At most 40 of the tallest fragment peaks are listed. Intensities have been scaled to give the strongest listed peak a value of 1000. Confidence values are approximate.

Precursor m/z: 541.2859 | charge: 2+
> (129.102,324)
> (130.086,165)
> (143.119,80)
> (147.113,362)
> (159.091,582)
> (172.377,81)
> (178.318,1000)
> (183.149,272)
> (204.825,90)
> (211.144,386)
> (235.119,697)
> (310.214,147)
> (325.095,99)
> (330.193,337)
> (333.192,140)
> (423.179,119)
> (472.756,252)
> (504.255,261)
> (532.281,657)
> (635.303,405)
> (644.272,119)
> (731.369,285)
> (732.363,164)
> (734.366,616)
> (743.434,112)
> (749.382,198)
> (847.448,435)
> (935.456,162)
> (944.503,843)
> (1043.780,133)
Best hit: HPLVMGNWK [99%]
Monoisotopic mass: 1080.5539 Da; Observed mass: 1080.557 Da
Matched peaks:
y1-18 129.102
y1-17 130.086
y1 147.113
W immonium 159.091
int. PL-28 183.149
int. PL 211.144
b2 235.119
int. PLV 310.214
b3-18 330.193
y2 333.192
y8^2 472.756
y4 504.255
p-18^2 532.281
y5 635.303
b7-18 731.369
y6 734.366
b7 749.382
y7 847.448
b8 935.456
y8 944.503

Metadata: The digestion used trypsin. What were the spectra measured on? Orbitrap Fusion Lumos.